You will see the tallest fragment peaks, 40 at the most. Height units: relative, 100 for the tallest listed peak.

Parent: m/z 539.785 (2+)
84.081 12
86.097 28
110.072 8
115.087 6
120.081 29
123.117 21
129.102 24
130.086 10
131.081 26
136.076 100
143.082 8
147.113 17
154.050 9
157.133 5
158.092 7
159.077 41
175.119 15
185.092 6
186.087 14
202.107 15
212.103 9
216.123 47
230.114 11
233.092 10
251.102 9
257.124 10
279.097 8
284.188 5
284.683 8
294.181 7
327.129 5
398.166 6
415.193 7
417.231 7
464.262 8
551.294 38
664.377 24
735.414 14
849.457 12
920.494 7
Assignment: SAANALSAAFR
Match probability: 0.99
Formula: C46H75N15O15
Bonds covered: 7 of 10
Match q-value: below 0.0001
Precursor neutral mass: 1077.555 Da
Stretches of unproven order: S1-A2, A8-F10
Labelled peaks:
84.081 12 none
86.097 28 immonium L/I
110.072 8 none
115.087 6 internal AA-CO
120.081 29 immonium F
123.117 21 none
129.102 24 none
130.086 10 none
131.081 26 a2
136.076 100 none
143.082 8 internal AA
147.113 17 none
154.050 9 none
157.133 5 none
158.092 7 y1-NH3
159.077 41 b2
175.119 15 y1
185.092 6 none
186.087 14 internal AN
202.107 15 none
212.103 9 b3-H2O
216.123 47 none
230.114 11 b3
233.092 10 none
251.102 9 none
257.124 10 internal AAN
279.097 8 none
284.188 5 none
284.683 8 none
294.181 7 none
327.129 5 b4-NH3
398.166 6 b5-NH3
415.193 7 b5
417.231 7 none
464.262 8 y4
551.294 38 y5
664.377 24 y6
735.414 14 y7
849.457 12 y8
920.494 7 y9

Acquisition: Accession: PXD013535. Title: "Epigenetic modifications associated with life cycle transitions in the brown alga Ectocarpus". The sample is from Ectocarpus siliculosus. The sample: strain: Ec32; material: histones from isolated nuclei; extract: acid-extracted histones, SDS-PAGE gel band, protease digest. Proteins were cut into peptides with trypsin. Fragmentation was carried out by HCD, with Q Exactive HF-X as the instrument.